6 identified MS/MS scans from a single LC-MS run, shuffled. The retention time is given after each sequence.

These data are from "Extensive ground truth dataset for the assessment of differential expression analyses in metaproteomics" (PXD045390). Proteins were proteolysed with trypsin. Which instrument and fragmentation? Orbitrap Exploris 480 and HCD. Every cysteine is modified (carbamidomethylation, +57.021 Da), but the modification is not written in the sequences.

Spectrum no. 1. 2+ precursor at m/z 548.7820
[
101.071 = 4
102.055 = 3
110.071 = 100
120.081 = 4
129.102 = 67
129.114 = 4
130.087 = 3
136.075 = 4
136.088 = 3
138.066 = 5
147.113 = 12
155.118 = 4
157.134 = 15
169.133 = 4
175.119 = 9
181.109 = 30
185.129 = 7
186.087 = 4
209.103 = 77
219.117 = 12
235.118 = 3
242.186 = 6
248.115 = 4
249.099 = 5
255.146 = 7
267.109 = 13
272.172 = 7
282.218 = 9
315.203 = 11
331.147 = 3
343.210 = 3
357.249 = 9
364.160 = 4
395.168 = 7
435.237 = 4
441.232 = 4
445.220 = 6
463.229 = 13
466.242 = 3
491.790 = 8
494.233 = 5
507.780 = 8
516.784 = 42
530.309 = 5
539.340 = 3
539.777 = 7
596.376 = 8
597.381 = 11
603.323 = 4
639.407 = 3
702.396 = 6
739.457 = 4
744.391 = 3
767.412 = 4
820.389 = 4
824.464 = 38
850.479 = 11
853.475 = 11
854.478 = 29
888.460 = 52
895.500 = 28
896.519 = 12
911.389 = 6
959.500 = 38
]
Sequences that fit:
1) HAGEVM(ox)LAPR (99%)
Labelled peaks:
[
101.071 = 4 [unknown]
102.055 = 3 [immonium E]
110.071 = 100 [immonium H]
120.081 = 4 [unknown]
129.102 = 67 [unknown]
129.114 = 4 [immonium R]
130.087 = 3 [unknown]
136.075 = 4 [unknown]
136.088 = 3 [unknown]
138.066 = 5 [unknown]
147.113 = 12 [unknown]
155.118 = 4 [unknown]
157.134 = 15 [internal LA-28]
169.133 = 4 [unknown]
175.119 = 9 [y1]
181.109 = 30 [a2]
185.129 = 7 [internal LA]
186.087 = 4 [unknown]
209.103 = 77 [b2]
219.117 = 12 [unknown]
235.118 = 3 [unknown]
242.186 = 6 [unknown]
248.115 = 4 [b3-18]
249.099 = 5 [unknown]
255.146 = 7 [y2-17]
267.109 = 13 [unknown]
272.172 = 7 [y2]
282.218 = 9 [unknown]
315.203 = 11 [unknown]
331.147 = 3 [unknown]
343.210 = 3 [y3]
357.249 = 9 [unknown]
364.160 = 4 [unknown]
395.168 = 7 [b4]
435.237 = 4 [unknown]
441.232 = 4 [unknown]
445.220 = 6 [unknown]
463.229 = 13 [unknown]
466.242 = 3 [a5]
491.790 = 8 [unknown]
494.233 = 5 [b5]
507.780 = 8 [unknown]
516.784 = 42 [parent-64^2]
530.309 = 5 [unknown]
539.340 = 3 [unknown]
539.777 = 7 [parent-18^2]
596.376 = 8 [unknown]
597.381 = 11 [unknown]
603.323 = 4 [y5]
639.407 = 3 [unknown]
702.396 = 6 [y6]
739.457 = 4 [unknown]
744.391 = 3 [unknown]
767.412 = 4 [unknown]
820.389 = 4 [unknown]
824.464 = 38 [y8-64]
850.479 = 11 [unknown]
853.475 = 11 [unknown]
854.478 = 29 [unknown]
888.460 = 52 [y8]
895.500 = 28 [y9-64]
896.519 = 12 [unknown]
911.389 = 6 [unknown]
959.500 = 38 [y9]
]
Eluted at 42.7 min

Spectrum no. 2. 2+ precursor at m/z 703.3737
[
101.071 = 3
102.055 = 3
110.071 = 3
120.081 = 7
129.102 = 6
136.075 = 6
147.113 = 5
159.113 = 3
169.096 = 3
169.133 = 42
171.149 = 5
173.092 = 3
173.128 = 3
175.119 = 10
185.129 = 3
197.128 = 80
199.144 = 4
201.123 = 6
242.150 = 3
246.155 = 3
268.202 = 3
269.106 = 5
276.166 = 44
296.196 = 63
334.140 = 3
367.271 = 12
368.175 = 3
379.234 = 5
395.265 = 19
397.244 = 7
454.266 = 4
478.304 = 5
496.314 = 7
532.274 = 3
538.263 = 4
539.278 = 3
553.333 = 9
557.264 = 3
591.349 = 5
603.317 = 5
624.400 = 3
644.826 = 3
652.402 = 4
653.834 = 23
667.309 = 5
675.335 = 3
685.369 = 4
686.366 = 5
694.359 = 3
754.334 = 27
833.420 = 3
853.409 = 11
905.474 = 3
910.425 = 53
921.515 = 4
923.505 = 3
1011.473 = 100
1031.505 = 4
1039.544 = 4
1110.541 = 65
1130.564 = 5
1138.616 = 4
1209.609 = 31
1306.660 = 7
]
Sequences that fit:
1) VPVVTGVSEFDTR (99%)
Labelled peaks:
[
101.071 = 3 [unknown]
102.055 = 3 [immonium E]
110.071 = 3 [unknown]
120.081 = 7 [immonium F]
129.102 = 6 [unknown]
136.075 = 6 [unknown]
147.113 = 5 [unknown]
159.113 = 3 [unknown]
169.096 = 3 [unknown]
169.133 = 42 [a2]
171.149 = 5 [internal VV-28]
173.092 = 3 [unknown]
173.128 = 3 [internal VT-28]
175.119 = 10 [y1]
185.129 = 3 [unknown]
197.128 = 80 [b2]
199.144 = 4 [internal VV]
201.123 = 6 [internal VT]
242.150 = 3 [unknown]
246.155 = 3 [unknown]
268.202 = 3 [a3]
269.106 = 5 [unknown]
276.166 = 44 [y2]
296.196 = 63 [b3]
334.140 = 3 [unknown]
367.271 = 12 [a4]
368.175 = 3 [unknown]
379.234 = 5 [unknown]
395.265 = 19 [b4]
397.244 = 7 [internal PVVT]
454.266 = 4 [internal PVVTG]
478.304 = 5 [b5-18]
496.314 = 7 [b5]
532.274 = 3 [unknown]
538.263 = 4 [y4]
539.278 = 3 [unknown]
553.333 = 9 [b6]
557.264 = 3 [unknown]
591.349 = 5 [unknown]
603.317 = 5 [unknown]
624.400 = 3 [unknown]
644.826 = 3 [y12-18^2]
652.402 = 4 [b7]
653.834 = 23 [y12^2]
667.309 = 5 [y5]
675.335 = 3 [unknown]
685.369 = 4 [unknown]
686.366 = 5 [unknown]
694.359 = 3 [parent-18^2]
754.334 = 27 [y6]
833.420 = 3 [unknown]
853.409 = 11 [y7]
905.474 = 3 [unknown]
910.425 = 53 [y8]
921.515 = 4 [unknown]
923.505 = 3 [unknown]
1011.473 = 100 [y9]
1031.505 = 4 [unknown]
1039.544 = 4 [unknown]
1110.541 = 65 [y10]
1130.564 = 5 [b11]
1138.616 = 4 [unknown]
1209.609 = 31 [y11]
1306.660 = 7 [y12]
]
Eluted at 83.4 min

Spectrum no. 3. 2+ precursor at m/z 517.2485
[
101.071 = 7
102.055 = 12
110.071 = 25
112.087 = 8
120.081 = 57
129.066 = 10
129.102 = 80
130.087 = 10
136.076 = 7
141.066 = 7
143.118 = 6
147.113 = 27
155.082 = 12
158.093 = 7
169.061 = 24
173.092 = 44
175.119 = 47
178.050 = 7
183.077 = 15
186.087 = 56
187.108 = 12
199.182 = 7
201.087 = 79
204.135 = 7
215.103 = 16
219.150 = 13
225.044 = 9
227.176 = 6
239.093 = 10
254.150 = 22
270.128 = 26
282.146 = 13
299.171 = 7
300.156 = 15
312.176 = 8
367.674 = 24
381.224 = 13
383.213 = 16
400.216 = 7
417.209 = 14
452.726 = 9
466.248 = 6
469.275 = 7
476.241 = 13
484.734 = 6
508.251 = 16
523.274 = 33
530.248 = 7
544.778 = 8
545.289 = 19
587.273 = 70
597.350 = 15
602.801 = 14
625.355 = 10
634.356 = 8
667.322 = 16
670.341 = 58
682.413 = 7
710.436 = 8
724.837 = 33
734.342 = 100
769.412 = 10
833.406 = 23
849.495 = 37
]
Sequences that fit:
1) EAVFGM(ox)AHR (99%)
Labelled peaks:
[
101.071 = 7 [unknown]
102.055 = 12 [a1]
110.071 = 25 [immonium H]
112.087 = 8 [immonium R-17]
120.081 = 57 [immonium F]
129.066 = 10 [unknown]
129.102 = 80 [unknown]
130.087 = 10 [unknown]
136.076 = 7 [unknown]
141.066 = 7 [unknown]
143.118 = 6 [unknown]
147.113 = 27 [unknown]
155.082 = 12 [unknown]
158.093 = 7 [y1-17]
169.061 = 24 [unknown]
173.092 = 44 [a2]
175.119 = 47 [y1]
178.050 = 7 [unknown]
183.077 = 15 [b2-18]
186.087 = 56 [unknown]
187.108 = 12 [unknown]
199.182 = 7 [unknown]
201.087 = 79 [b2]
204.135 = 7 [unknown]
215.103 = 16 [unknown]
219.150 = 13 [unknown]
225.044 = 9 [unknown]
227.176 = 6 [unknown]
239.093 = 10 [unknown]
254.150 = 22 [unknown]
270.128 = 26 [unknown]
282.146 = 13 [b3-18]
299.171 = 7 [unknown]
300.156 = 15 [b3]
312.176 = 8 [y2]
367.674 = 24 [y6^2]
381.224 = 13 [unknown]
383.213 = 16 [y3]
400.216 = 7 [unknown]
417.209 = 14 [y7^2]
452.726 = 9 [y8^2]
466.248 = 6 [y4-64]
469.275 = 7 [unknown]
476.241 = 13 [unknown]
484.734 = 6 [unknown]
508.251 = 16 [parent-18^2]
523.274 = 33 [y5-64]
530.248 = 7 [y4]
544.778 = 8 [unknown]
545.289 = 19 [unknown]
587.273 = 70 [y5]
597.350 = 15 [unknown]
602.801 = 14 [unknown]
625.355 = 10 [unknown]
634.356 = 8 [unknown]
667.322 = 16 [unknown]
670.341 = 58 [y6-64]
682.413 = 7 [unknown]
710.436 = 8 [unknown]
724.837 = 33 [unknown]
734.342 = 100 [y6]
769.412 = 10 [y7-64]
833.406 = 23 [y7]
849.495 = 37 [unknown]
]
Eluted at 40.2 min

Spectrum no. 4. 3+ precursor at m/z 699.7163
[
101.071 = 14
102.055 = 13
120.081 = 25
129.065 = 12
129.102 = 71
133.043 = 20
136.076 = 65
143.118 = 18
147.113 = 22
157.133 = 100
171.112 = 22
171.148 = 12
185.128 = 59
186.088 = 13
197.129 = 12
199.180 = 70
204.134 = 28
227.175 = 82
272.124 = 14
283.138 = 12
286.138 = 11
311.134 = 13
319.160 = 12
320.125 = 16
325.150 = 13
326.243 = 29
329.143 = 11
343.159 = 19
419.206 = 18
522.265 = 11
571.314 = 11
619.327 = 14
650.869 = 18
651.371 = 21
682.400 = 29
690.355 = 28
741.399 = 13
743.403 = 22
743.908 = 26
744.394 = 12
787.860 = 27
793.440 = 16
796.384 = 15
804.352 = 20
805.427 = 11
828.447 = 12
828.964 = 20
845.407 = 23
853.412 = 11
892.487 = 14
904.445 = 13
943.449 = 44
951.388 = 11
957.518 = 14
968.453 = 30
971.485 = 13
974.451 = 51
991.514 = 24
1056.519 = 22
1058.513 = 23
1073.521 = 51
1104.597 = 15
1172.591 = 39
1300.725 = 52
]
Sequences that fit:
1) ALEGAAVGQPVLWTGKDVTGK (99%)
Labelled peaks:
[
101.071 = 14 [immonium Q]
102.055 = 13 [immonium E]
120.081 = 25 [unknown]
129.065 = 12 [unknown]
129.102 = 71 [y1-18]
133.043 = 20 [unknown]
136.076 = 65 [unknown]
143.118 = 18 [unknown]
147.113 = 22 [y1]
157.133 = 100 [a2]
171.112 = 22 [unknown]
171.148 = 12 [unknown]
185.128 = 59 [b2]
186.088 = 13 [unknown]
197.129 = 12 [unknown]
199.180 = 70 [unknown]
204.134 = 28 [y2]
227.175 = 82 [unknown]
272.124 = 14 [unknown]
283.138 = 12 [internal GQP]
286.138 = 11 [unknown]
311.134 = 13 [unknown]
319.160 = 12 [unknown]
320.125 = 16 [unknown]
325.150 = 13 [unknown]
326.243 = 29 [unknown]
329.143 = 11 [internal EGAA]
343.159 = 19 [unknown]
419.206 = 18 [unknown]
522.265 = 11 [unknown]
571.314 = 11 [unknown]
619.327 = 14 [unknown]
650.869 = 18 [y12^2]
651.371 = 21 [y12^2 13C]
682.400 = 29 [unknown]
690.355 = 28 [unknown]
741.399 = 13 [unknown]
743.403 = 22 [y14^2]
743.908 = 26 [y14^2 13C]
744.394 = 12 [unknown]
787.860 = 27 [unknown]
793.440 = 16 [unknown]
796.384 = 15 [unknown]
804.352 = 20 [unknown]
805.427 = 11 [y8]
828.447 = 12 [y16^2]
828.964 = 20 [unknown]
845.407 = 23 [unknown]
853.412 = 11 [unknown]
892.487 = 14 [y18^2]
904.445 = 13 [unknown]
943.449 = 44 [unknown]
951.388 = 11 [unknown]
957.518 = 14 [unknown]
968.453 = 30 [unknown]
971.485 = 13 [unknown]
974.451 = 51 [unknown]
991.514 = 24 [y9]
1056.519 = 22 [unknown]
1058.513 = 23 [unknown]
1073.521 = 51 [unknown]
1104.597 = 15 [y10]
1172.591 = 39 [unknown]
1300.725 = 52 [y12]
]
Probably mixed in: ILVVEDDVNLNR [z=2] - b2 = 227.175, b3 = 326.243, y7 = 845.407, y8 = 974.451, y9 = 1073.521, y10 = 1172.591
Eluted at 86.4 min

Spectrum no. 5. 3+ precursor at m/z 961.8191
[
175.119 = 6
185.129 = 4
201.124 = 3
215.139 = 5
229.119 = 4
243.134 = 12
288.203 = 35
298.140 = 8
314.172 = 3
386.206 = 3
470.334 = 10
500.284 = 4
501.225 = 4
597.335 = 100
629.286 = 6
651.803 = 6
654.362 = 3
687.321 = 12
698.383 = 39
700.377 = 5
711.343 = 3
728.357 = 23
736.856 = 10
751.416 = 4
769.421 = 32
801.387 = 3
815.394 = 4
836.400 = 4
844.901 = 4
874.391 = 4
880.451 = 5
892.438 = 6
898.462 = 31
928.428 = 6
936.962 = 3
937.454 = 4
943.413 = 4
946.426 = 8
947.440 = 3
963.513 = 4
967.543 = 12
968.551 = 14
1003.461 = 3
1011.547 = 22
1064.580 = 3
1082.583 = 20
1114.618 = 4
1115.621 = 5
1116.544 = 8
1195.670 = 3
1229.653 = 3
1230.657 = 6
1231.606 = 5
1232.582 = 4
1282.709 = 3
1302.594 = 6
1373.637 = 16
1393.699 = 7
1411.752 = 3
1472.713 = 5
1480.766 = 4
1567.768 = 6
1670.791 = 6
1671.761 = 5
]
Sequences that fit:
1) LGSQDQVSMGLDAAVESLALEATPPDIR (99%)
Labelled peaks:
[
175.119 = 6 [y1]
185.129 = 4 [internal LA]
201.124 = 3 [internal SL]
215.139 = 5 [internal LE-28]
229.119 = 4 [internal LD]
243.134 = 12 [internal LE]
288.203 = 35 [y2]
298.140 = 8 [unknown]
314.172 = 3 [internal ALE]
386.206 = 3 [b4]
470.334 = 10 [unknown]
500.284 = 4 [y4]
501.225 = 4 [b5]
597.335 = 100 [y5]
629.286 = 6 [b6]
651.803 = 6 [unknown]
654.362 = 3 [unknown]
687.321 = 12 [unknown]
698.383 = 39 [y6]
700.377 = 5 [unknown]
711.343 = 3 [b7-17]
728.357 = 23 [b7]
736.856 = 10 [unknown]
751.416 = 4 [y7-18]
769.421 = 32 [y7]
801.387 = 3 [unknown]
815.394 = 4 [b8]
836.400 = 4 [unknown]
844.901 = 4 [unknown]
874.391 = 4 [unknown]
880.451 = 5 [y8-18]
892.438 = 6 [unknown]
898.462 = 31 [y8]
928.428 = 6 [b9-18]
936.962 = 3 [unknown]
937.454 = 4 [unknown]
943.413 = 4 [unknown]
946.426 = 8 [b9]
947.440 = 3 [unknown]
963.513 = 4 [unknown]
967.543 = 12 [unknown]
968.551 = 14 [unknown]
1003.461 = 3 [b10]
1011.547 = 22 [y9]
1064.580 = 3 [y10-18]
1082.583 = 20 [y10]
1114.618 = 4 [unknown]
1115.621 = 5 [unknown]
1116.544 = 8 [b11]
1195.670 = 3 [y11]
1229.653 = 3 [unknown]
1230.657 = 6 [unknown]
1231.606 = 5 [unknown]
1232.582 = 4 [unknown]
1282.709 = 3 [y12]
1302.594 = 6 [b13]
1373.637 = 16 [b14]
1393.699 = 7 [unknown]
1411.752 = 3 [y13]
1472.713 = 5 [b15]
1480.766 = 4 [unknown]
1567.768 = 6 [unknown]
1670.791 = 6 [b17-18]
1671.761 = 5 [b17-17]
]
Eluted at 127.0 min

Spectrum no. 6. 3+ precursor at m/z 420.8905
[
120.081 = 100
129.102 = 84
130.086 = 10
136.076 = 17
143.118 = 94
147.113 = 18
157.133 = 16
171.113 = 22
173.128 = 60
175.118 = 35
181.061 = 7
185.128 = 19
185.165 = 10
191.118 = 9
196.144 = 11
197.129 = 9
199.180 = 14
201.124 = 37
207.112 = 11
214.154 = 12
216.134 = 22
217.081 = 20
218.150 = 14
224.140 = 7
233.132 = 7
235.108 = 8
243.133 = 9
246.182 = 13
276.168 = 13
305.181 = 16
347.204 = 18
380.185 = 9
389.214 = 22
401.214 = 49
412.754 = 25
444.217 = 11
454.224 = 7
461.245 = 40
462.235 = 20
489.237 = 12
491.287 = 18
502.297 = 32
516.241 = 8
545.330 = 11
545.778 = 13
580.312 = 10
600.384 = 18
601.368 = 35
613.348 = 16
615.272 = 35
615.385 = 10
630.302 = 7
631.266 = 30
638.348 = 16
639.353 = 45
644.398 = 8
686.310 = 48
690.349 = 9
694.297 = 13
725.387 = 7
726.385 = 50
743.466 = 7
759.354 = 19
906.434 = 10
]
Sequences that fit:
1) GIIAFKDDPER (99%)
Labelled peaks:
[
120.081 = 100 [immonium F]
129.102 = 84 [unknown]
130.086 = 10 [unknown]
136.076 = 17 [unknown]
143.118 = 94 [a2]
147.113 = 18 [unknown]
157.133 = 16 [unknown]
171.113 = 22 [b2]
173.128 = 60 [unknown]
175.118 = 35 [y1]
181.061 = 7 [unknown]
185.128 = 19 [unknown]
185.165 = 10 [unknown]
191.118 = 9 [unknown]
196.144 = 11 [unknown]
197.129 = 9 [unknown]
199.180 = 14 [unknown]
201.124 = 37 [unknown]
207.112 = 11 [unknown]
214.154 = 12 [unknown]
216.134 = 22 [unknown]
217.081 = 20 [unknown]
218.150 = 14 [unknown]
224.140 = 7 [unknown]
233.132 = 7 [unknown]
235.108 = 8 [unknown]
243.133 = 9 [unknown]
246.182 = 13 [unknown]
276.168 = 13 [unknown]
305.181 = 16 [unknown]
347.204 = 18 [unknown]
380.185 = 9 [y6^2]
389.214 = 22 [unknown]
401.214 = 49 [y3]
412.754 = 25 [unknown]
444.217 = 11 [unknown]
454.224 = 7 [unknown]
461.245 = 40 [unknown]
462.235 = 20 [internal AFKD]
489.237 = 12 [y8^2]
491.287 = 18 [unknown]
502.297 = 32 [b5]
516.241 = 8 [y4]
545.330 = 11 [unknown]
545.778 = 13 [y9^2]
580.312 = 10 [unknown]
600.384 = 18 [unknown]
601.368 = 35 [unknown]
613.348 = 16 [unknown]
615.272 = 35 [unknown]
615.385 = 10 [unknown]
630.302 = 7 [unknown]
631.266 = 30 [y5]
638.348 = 16 [unknown]
639.353 = 45 [unknown]
644.398 = 8 [unknown]
686.310 = 48 [unknown]
690.349 = 9 [unknown]
694.297 = 13 [unknown]
725.387 = 7 [unknown]
726.385 = 50 [unknown]
743.466 = 7 [unknown]
759.354 = 19 [y6]
906.434 = 10 [y7]
]
Eluted at 60.1 min